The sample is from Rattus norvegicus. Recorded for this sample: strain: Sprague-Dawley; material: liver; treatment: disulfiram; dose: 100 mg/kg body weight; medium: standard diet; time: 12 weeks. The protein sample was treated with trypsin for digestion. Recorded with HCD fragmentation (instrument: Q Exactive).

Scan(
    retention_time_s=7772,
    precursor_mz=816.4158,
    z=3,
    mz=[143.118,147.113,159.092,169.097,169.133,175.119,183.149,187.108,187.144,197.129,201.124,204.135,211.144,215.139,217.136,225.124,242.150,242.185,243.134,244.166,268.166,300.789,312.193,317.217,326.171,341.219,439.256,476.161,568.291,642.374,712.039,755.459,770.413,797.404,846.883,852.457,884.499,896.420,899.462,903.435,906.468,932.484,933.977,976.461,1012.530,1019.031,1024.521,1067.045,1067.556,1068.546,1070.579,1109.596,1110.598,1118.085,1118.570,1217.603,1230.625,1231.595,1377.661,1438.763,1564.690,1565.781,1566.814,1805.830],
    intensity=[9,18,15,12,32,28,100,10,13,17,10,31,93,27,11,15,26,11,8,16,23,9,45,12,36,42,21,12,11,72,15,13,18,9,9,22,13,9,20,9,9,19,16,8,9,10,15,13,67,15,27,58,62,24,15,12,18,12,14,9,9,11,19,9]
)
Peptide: LQDDKKDNLFC[Carbamidomethyl]WEIPVEIK[Carbamidomethyl] (possible)
Peak assignments: [(204.14, "y1"), (317.22, "y2"), (642.37, "y5"), (755.46, "y6"), (884.50, "y7"), (1070.58, "y8"), (1230.63, "y9"), (242.15, "b2"), (1217.60, "b10"), (1377.66, "b11"), (846.88, "b13 2+"), (1805.83, "b14"), (903.44, "b14 2+"), (187.11, "y1-NH3"), (225.12, "b2-NH3"), (326.17, "internal-PVE"), (439.26, "internal-EIPV"), (476.16, "internal-C[Carbamidomethyl]WE"), (159.09, "immonium W")]